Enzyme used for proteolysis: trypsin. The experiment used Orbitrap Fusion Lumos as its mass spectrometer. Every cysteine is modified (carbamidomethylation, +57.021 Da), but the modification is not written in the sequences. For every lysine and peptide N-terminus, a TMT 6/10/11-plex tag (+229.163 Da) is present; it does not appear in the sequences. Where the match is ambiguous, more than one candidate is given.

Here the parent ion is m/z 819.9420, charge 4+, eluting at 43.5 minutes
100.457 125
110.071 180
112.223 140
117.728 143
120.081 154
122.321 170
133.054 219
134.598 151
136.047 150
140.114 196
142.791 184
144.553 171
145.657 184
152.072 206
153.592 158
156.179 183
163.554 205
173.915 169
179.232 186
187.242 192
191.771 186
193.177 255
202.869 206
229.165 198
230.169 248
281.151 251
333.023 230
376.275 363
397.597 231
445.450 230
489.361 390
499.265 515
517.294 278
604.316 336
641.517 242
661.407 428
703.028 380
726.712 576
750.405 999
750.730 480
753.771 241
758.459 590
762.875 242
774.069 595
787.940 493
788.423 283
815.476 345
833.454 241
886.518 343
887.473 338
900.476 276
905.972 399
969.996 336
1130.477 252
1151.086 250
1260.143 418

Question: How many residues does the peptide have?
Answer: Residues: 28.

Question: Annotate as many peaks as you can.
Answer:
376.275,y1 +K
489.361,y2 +L
661.407,y4 +GD
758.459,y5 +P
815.476,y6 +G
886.518,y7 +A
900.476,b5
499.265,b6++ +P
905.972,b14++
604.316,b14+++
969.996,b15++ +Q
703.028,b17+++ +PA
726.712,b18+++ +A
774.069,b20+++ +AA
1260.143,b23++ +AAG
230.169,cleaved tag

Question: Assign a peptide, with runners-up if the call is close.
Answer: QRQEEPPPGPPRPDQPAAAAAAGPGDLK
P(correct): 99%